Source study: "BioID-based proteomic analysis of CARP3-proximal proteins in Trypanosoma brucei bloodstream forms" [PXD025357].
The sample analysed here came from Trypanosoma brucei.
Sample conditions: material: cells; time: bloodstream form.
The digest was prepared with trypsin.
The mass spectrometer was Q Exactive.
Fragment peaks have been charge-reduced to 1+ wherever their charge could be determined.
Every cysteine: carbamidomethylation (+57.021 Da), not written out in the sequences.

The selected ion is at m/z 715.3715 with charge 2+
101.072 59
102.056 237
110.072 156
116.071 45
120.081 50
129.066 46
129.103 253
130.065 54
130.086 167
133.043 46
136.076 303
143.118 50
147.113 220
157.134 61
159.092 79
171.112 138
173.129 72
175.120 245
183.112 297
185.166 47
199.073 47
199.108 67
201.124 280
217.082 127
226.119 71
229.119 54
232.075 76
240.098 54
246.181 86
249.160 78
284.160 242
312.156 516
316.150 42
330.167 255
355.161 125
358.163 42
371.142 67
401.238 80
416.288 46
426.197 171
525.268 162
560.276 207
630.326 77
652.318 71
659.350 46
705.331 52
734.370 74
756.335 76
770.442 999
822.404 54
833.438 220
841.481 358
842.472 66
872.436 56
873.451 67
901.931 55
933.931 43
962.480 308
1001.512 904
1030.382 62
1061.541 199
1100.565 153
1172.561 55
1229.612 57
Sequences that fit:
1) LSEVCAPQEAVVK | near certain, 99%
Modified residues: only the fixed ones | Calculated monoisotopic mass: 1428.7283 Da | Intensity explained: 63% | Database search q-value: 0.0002 | Protein's organism: Trypanosoma brucei | Observed mass: 1428.728 Da | Stretches of unproven order: L1-S2, P7-E9, A10-V11
Marked peaks: 770.442 [y7], 1001.512 [y9], 312.156 [b3-H2O], 841.481 [y8], 183.112 [b2-H2O], 201.124 [b2], 330.167 [b3], 129.103 [y1-H2O], 102.056 [imm(E)], 147.113 [y1], 426.197 [int APQE], 130.086 [y1-NH3], 525.268 [int PQEAV], 1100.565 [y10], 171.112 [int AV], 217.082 [int SE], 355.161 [int PQE], 246.181 [y2], 232.075 [int CA], 173.129 [a2], 226.119 [int PQ], 101.072 [imm(Q)], 1229.612 [y11], 229.119 [int EV], 143.118 [int AV-CO], 199.073 [int SE-H2O], 416.288 [y4], 133.043 [imm(C(cam))], 316.150 [int SEV]